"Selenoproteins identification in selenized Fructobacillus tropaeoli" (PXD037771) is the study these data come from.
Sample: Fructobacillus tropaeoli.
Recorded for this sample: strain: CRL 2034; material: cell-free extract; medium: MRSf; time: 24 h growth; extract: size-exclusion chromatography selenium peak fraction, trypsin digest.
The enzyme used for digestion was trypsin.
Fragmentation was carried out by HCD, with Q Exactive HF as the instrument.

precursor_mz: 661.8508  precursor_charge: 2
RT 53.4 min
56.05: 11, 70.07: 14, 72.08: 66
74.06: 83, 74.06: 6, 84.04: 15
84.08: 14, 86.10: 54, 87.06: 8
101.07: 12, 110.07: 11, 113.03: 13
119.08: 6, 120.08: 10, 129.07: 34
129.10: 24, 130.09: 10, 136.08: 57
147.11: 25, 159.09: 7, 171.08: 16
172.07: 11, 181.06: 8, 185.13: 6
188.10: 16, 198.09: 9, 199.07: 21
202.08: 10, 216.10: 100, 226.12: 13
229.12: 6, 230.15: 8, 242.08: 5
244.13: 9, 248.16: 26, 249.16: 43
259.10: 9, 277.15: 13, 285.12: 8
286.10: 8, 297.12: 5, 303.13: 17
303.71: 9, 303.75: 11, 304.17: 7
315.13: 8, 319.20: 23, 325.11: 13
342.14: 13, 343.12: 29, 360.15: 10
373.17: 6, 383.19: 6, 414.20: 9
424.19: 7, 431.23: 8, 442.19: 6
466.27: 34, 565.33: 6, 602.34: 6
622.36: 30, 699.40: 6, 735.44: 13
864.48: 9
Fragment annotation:
- y1, 147.11
- y2, 248.16
- y3, 319.20
- y4, 466.27
- y5, 565.33
- y6, 622.36
- y7, 735.44
- y8, 864.48
- b2, 216.10
- b3, 303.13
- b4, 360.15
- y1-18, 129.10
- y1-17, 130.09
- y2-18, 230.15
- b2-18, 198.09
- b2-17, 199.07
- b3-18, 285.12
- b3-17, 286.10
- b4-18, 342.14
- b4-17, 343.12
- b5-17, 442.19
- a1, 74.06
- a2, 188.10
- NS internal, 202.08
- SGV-18 internal, 226.12
- VE internal, 229.12
- SGV internal, 244.13
- NSG internal, 259.10
- GVF internal, 304.17
- SGVE internal, 373.17
- V immonium, 72.08
- E-18 immonium, 84.04
- K-17 immonium, 84.08
- L/I immonium, 86.10
- N immonium, 87.06
- F immonium, 120.08
Peptide call: TNSGVEIGVFATK [99%]
Formula: C58H95N15O20 | Monoisotopic mass: 1321.6878 Da | Intensity explained: 67% | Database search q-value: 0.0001 | Observed mass: 1321.687 Da